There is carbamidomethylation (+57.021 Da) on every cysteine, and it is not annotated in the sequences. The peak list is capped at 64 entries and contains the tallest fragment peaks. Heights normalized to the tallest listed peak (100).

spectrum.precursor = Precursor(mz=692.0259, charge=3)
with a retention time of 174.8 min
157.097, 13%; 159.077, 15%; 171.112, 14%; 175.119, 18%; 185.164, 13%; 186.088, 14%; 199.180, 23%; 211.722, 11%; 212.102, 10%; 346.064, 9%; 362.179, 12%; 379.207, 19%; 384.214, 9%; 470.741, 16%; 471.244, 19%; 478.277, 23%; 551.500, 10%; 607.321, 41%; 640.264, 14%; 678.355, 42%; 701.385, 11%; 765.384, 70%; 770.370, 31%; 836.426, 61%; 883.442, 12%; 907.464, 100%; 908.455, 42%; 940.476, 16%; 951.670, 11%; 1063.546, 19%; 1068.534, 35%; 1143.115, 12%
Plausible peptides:
#1 LLQDN[Deamidated]GQIGAGVAASAEVFGR 0.80
#2 LLQ[Deamidated]DNGQIGAGVAASAEVFGR 0.15
The site of the modification is ambiguous.
From protein: Large ribosomal subunit protein uL4 (rplD, Q1LI38)
Position in protein: 5-25
Protein's organism: Cupriavidus metallidurans
Precursor neutral mass: 2073.056 Da
Explained peaks (first sequence):
ion	m/z
internal-GV	157.097
internal-AS	159.077
internal-IG	171.112
y1	175.119
internal-GQ	186.088
a2	199.180
y3-NH3	362.179
y3	379.207
y4	478.277
y5	607.321
y6	678.355
y7	765.384
b7	770.370
y8	836.426
b8	883.442
y9	907.464
b9	940.476
y11	1063.546
b11	1068.534

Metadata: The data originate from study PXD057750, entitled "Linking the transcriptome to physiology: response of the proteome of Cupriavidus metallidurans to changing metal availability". Source species: Cupriavidus metallidurans CH34. Conditions of this sample: medium: Tris-buffered mineral salt medium with sodium gluconate. The protease here was trypsin. Spectra were acquired by HCD fragmentation; the instrument was Orbitrap Exploris 480.